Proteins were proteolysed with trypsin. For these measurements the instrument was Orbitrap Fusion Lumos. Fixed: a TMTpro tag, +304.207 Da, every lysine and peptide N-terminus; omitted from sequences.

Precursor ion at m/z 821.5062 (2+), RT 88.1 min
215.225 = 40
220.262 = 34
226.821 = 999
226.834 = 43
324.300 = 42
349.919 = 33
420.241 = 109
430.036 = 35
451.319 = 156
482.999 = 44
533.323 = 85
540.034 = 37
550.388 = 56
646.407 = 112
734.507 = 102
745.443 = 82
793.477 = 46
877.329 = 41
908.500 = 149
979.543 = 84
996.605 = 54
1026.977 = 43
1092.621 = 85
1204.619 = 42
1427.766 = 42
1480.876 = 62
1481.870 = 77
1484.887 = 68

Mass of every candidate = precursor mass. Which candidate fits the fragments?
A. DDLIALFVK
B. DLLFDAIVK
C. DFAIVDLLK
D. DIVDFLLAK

B = DLLFDAIVK.

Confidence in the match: 99%
Identified fragments: b1 (420.241) | y1 (451.319) | b2 (533.323) | y2 (550.388) | b3 (646.407) | y4 (734.507) | b4 (793.477) | b5 (908.500) | b6 (979.543) | y6 (996.605) | b7 (1092.621)